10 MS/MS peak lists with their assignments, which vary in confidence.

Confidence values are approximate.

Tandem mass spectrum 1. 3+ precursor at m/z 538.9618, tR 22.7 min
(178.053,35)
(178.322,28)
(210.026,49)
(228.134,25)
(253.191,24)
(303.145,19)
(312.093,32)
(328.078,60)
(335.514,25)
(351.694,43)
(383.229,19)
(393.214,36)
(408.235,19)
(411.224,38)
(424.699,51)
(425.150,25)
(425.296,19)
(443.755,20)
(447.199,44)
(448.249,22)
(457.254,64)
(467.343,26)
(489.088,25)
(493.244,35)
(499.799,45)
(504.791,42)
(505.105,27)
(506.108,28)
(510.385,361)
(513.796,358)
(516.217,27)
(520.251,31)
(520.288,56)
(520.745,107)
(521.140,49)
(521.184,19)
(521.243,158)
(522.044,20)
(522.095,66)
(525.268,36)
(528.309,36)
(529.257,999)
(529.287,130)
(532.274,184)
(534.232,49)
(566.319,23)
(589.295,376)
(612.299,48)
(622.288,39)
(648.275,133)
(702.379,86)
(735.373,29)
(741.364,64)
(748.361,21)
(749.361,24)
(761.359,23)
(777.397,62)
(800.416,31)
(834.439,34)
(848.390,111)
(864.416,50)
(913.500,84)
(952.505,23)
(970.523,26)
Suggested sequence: VDKGESIAIIGPSGSGK [0.90]
Precursor mass error: +0.7 ppm
Cleavages seen: 6 of 16
Neutral mass: 1613.864 Da
Assigned peaks: 351.694: y8^2+ | 408.235: y9^2+ | 443.755: y10^2+ | 448.249: b9-18^2+ | 457.254: b9^2+ | 504.791: b10-18^2+ | 513.796: b10^2+ | 529.257: b5 | 532.274: y6 | 589.295: y7 | 702.379: y8 | 800.416: b8 | 913.500: b9

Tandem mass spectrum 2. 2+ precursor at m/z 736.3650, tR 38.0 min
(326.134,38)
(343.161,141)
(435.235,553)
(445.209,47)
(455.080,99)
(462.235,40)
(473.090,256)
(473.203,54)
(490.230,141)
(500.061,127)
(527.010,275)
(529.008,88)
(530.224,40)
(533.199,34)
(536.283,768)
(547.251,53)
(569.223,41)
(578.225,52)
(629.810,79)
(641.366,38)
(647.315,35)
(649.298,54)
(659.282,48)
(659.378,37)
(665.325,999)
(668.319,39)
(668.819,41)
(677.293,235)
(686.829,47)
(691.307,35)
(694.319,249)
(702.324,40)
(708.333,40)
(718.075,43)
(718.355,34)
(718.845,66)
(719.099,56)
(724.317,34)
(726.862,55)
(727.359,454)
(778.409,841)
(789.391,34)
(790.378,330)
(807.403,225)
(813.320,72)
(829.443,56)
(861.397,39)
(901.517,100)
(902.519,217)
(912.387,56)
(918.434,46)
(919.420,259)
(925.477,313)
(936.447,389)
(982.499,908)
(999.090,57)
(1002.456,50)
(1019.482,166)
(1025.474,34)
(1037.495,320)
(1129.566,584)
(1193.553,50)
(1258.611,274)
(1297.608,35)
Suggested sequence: VNEFGFIETPYR [0.99]
Precursor mass error: +0.8 ppm
Cleavages seen: 10 of 11
Neutral mass: 1470.715 Da
Assigned peaks: 326.134: b3-17 | 343.161: b3 | 435.235: y3 | 462.235: a4 | 473.203: b4-17 | 490.230: b4 | 530.224: b5-17 | 536.283: y4 | 547.251: b5 | 629.810: y10^2+ | 647.315: y5-18 | 665.325: y5 | 677.293: b6-17 | 686.829: y11^2+ | 694.319: b6 | 727.359: precursor-18^2+ | 778.409: y6 | 789.391: b7-18 | 790.378: b7-17 | 807.403: b7 | 918.434: b8-18 | 919.420: b8-17 | 925.477: y7 | 936.447: b8 | 982.499: y8 | 1019.482: b9-18 | 1037.495: b9 | 1129.566: y9 | 1258.611: y10 | 1297.608: b11

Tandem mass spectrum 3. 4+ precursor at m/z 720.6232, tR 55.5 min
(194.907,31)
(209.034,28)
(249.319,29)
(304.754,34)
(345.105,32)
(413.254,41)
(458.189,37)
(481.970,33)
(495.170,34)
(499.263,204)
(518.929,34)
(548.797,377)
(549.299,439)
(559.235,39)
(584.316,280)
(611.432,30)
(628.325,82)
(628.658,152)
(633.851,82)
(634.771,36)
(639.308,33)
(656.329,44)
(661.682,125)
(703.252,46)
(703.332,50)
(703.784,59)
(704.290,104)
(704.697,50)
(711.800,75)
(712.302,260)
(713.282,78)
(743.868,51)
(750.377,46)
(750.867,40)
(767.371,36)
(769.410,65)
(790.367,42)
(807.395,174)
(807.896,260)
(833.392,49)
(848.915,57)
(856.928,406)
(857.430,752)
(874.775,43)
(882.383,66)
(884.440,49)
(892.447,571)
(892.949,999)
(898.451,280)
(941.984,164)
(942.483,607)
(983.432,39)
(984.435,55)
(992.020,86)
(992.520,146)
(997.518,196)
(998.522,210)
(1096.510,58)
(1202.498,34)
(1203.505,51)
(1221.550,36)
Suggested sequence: IQEVEGLEVVAVNDLTDDDMLAHLLK [0.90]
Precursor mass error: +0.1 ppm
Cleavages seen: 9 of 25
Neutral mass: 2878.464 Da
Assigned peaks: 413.254: y7^2+ | 628.325: y17^3+ | 628.658: y17^3+ iso1 | 656.329: b6 | 750.377: y13^2+ | 769.410: b7 | 807.395: y14^2+ | 807.896: y14^2+ iso1 | 856.928: y15^2+ | 857.430: y15^2+ iso1 | 892.447: y16^2+ | 892.949: y16^2+ iso1 | 898.451: b8 | 941.984: y17^2+ | 997.518: b9 | 998.522: b9 iso1

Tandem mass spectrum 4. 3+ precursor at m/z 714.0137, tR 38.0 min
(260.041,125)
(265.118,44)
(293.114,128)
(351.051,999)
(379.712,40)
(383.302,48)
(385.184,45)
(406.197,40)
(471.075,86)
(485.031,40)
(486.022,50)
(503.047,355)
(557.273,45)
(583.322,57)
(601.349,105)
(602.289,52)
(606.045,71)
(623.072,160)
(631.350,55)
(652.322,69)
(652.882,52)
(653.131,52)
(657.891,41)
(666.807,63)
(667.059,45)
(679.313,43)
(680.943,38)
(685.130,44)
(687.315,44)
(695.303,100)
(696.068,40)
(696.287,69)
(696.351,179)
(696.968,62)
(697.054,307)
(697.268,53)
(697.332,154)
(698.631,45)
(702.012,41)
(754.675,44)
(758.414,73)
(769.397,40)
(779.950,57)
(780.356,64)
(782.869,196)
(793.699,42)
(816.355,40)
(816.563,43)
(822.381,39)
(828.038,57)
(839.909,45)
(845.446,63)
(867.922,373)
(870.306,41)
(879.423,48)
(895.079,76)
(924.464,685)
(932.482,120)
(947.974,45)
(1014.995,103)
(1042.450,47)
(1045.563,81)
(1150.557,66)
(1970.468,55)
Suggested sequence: YEIGLFDVSHM[Oxidation]GEIEVTGK [0.60]; else other [0.40]
Neutral mass: 2139.019 Da
Assigned peaks: 265.118: a2 | 293.114: b2 | 406.197: b3 | 602.289: y11^2+ | 782.869: y14^2+ | 867.922: y16^2+ | 924.464: y17^2+

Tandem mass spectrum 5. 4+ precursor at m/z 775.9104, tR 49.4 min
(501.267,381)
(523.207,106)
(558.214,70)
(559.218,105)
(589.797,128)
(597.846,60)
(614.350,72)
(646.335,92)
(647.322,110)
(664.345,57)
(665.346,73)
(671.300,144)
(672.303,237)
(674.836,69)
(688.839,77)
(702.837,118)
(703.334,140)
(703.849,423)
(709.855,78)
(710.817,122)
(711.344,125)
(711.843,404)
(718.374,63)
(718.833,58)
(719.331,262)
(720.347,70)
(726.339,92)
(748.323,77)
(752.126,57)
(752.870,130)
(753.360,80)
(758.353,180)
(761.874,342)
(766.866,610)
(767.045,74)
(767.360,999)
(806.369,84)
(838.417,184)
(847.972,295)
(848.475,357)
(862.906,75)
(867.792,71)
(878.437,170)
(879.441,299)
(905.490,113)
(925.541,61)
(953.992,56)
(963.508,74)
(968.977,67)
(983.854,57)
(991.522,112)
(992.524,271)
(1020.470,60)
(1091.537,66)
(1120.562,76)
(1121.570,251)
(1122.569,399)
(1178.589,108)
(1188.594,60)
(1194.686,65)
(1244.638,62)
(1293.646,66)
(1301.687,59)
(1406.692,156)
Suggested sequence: NVLGLEGAHSAELDPATPYPIIDLLPEQK [0.60]; else other [0.40]
Neutral mass: 3099.612 Da
Assigned peaks: 501.267: y4 | 589.797: b12^2+ | 614.350: y5 | 646.335: b13^2+ | 703.849: b14^2+ | 838.417: b17^2+ | 847.972: y15^2+ | 848.475: y15^2+ iso1 | 878.437: b18-17^2+ | 905.490: y16^2+ | 1121.570: b22-17^2+ | 1178.589: b12 | 1293.646: y24-18^2+ | 1406.692: b14

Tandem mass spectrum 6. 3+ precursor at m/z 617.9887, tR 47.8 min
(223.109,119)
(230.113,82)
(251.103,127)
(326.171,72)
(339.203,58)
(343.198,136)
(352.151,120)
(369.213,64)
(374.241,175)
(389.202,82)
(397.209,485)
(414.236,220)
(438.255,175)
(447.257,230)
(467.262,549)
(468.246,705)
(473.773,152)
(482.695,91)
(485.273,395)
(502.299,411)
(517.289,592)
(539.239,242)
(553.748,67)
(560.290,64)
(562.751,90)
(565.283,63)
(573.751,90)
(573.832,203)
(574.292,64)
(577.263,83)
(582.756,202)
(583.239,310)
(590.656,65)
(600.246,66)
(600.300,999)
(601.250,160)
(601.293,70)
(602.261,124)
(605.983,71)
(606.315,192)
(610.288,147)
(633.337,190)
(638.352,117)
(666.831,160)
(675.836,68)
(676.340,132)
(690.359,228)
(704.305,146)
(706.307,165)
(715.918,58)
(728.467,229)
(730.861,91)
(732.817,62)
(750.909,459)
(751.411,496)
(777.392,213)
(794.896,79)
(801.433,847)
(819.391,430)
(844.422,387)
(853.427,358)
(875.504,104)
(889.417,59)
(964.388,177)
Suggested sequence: SYTPQEISAM[Oxidation]ILQNLK [0.99]
Precursor mass error: -0.3 ppm
Cleavages seen: 10 of 15
Neutral mass: 1850.944 Da
Assigned peaks: 223.109: a2 | 251.103: b2 | 352.151: b3 | 374.241: y3 | 438.255: y7^2+ | 468.246: int PQEI | 473.773: y8^2+ | 485.273: y4-17 | 502.299: y4 | 517.289: y9^2+ | 573.832: y10^2+ | 577.263: b5 | 638.352: y11^2+ | 706.307: b6 | 728.467: y6 | 750.909: y13^2+ | 751.411: y13^2+ iso1 | 801.433: y14^2+ | 819.391: b7 | 875.504: y7

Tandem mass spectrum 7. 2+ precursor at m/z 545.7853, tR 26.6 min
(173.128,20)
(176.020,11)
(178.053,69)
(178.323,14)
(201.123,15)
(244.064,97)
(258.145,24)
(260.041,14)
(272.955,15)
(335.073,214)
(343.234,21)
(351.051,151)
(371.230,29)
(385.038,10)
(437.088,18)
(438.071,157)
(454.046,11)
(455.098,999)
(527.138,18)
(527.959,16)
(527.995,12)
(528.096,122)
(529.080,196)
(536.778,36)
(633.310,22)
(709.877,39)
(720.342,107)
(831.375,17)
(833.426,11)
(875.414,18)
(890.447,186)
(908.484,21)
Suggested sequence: SLGLSEEDLK [0.99]
Precursor mass error: +0.6 ppm
Cleavages seen: 5 of 9
Neutral mass: 1089.556 Da
Assigned peaks: 173.128: a2 | 201.123: b2 | 258.145: b3 | 343.234: a4 | 371.230: b4 | 536.778: precursor-18^2+ | 633.310: y5 | 720.342: y6 | 831.375: b8 | 833.426: y7 | 890.447: y8

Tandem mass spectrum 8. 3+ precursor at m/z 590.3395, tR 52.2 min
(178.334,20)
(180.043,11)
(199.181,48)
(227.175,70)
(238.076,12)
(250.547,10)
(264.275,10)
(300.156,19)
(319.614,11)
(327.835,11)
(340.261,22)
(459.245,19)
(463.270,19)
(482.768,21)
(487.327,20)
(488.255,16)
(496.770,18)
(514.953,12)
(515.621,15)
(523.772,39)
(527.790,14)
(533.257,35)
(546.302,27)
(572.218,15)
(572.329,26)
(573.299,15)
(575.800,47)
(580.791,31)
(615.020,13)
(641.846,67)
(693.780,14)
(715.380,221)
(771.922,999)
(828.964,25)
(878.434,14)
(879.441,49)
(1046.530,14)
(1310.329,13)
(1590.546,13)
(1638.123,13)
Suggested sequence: IILFIDEIHMLVGAGK [0.90]
Precursor mass error: +0.5 ppm
Cleavages seen: 5 of 15
Neutral mass: 1767.997 Da
Assigned peaks: 199.181: a2 | 227.175: b2 | 340.261: b3 | 463.270: y9^2+ | 487.327: b4 | 514.953: y14^3+ | 527.790: y10^2+ | 641.846: y12^2+ | 715.380: y13^2+ | 771.922: y14^2+

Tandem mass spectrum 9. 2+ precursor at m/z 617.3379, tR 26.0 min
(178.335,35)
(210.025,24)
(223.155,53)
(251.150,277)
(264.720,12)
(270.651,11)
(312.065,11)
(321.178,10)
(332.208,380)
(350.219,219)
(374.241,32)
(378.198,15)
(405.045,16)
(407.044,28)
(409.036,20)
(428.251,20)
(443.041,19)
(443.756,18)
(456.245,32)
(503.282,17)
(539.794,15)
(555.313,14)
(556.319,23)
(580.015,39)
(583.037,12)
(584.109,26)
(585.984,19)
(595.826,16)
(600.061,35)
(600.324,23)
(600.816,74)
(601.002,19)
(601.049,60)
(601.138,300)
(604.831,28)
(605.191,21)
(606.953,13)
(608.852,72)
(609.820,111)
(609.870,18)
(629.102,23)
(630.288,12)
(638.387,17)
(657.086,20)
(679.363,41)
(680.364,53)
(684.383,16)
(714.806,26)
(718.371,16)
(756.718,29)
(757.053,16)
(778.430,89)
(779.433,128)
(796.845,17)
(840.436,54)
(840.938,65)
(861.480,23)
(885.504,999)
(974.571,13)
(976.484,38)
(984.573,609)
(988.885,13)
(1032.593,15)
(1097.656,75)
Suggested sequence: VGEGIVSTIGSSK [0.90]
Precursor mass error: +0.0 ppm
Cleavages seen: 4 of 12
Neutral mass: 1232.661 Da
Assigned peaks: 321.178: y3 | 378.198: y4 | 428.251: a5 | 456.245: b5 | 555.313: b6 | 679.363: y7 | 778.430: y8

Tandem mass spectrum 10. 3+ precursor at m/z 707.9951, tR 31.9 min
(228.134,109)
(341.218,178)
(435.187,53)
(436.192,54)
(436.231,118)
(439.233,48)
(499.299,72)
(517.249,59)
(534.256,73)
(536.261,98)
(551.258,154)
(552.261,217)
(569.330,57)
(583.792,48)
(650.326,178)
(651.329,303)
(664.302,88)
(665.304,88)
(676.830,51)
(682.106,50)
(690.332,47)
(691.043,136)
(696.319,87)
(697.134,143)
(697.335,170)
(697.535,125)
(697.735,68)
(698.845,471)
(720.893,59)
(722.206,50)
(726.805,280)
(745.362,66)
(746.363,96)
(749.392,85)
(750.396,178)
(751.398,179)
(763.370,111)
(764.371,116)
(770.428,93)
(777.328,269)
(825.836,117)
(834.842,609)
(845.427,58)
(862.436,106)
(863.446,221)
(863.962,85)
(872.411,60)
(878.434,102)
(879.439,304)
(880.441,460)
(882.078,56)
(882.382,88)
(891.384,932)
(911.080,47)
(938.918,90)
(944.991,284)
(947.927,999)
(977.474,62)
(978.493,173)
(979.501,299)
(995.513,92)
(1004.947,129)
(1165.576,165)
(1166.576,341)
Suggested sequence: INILDTPGHEDFSEDTYR [0.90]
Precursor mass error: -0.8 ppm
Cleavages seen: 8 of 17
Neutral mass: 2120.963 Da
Assigned peaks: 228.134: b2 | 341.218: b3 | 439.233: y3 | 569.330: b5 | 676.830: b12^2+ | 726.805: y12^2+ | 750.396: b7-17 | 777.328: y13^2+ | 825.836: y14-18^2+ | 834.842: y14^2+ | 882.382: y15-18^2+ | 891.384: y15^2+ | 938.918: y16-18^2+ | 947.927: y16^2+ | 1004.947: y17^2+

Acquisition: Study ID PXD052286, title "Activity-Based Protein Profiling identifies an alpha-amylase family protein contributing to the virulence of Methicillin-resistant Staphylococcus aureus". Sampled organism(s): Staphylococcus aureus. Activity-based protein profiling was used to find active retaining glycosidases in methicillin-resistant Staphylococcus aureus as possible drug targets. Live USA300 JE2 cells were labelled with a cocktail of three biotinylated glycosidase probes or with DMSO vehicle, in three biological replicates, and the probe-bound proteins were enriched on streptavidin and identified by LC-MS/MS. Candidate enzymes were then tested by CRISPRi silencing for growth, biofilm formation and virulence. The sample: strain: USA300 JE2; material: cells; medium: tryptic soy agar with 100 mM MgCl2; time: 24 h growth; extract: streptavidin enrichment of probe-labelled proteins. The proteins underwent trypsin digestion. For these measurements the instrument was LTQ Orbitrap and fragmentation was done by CID.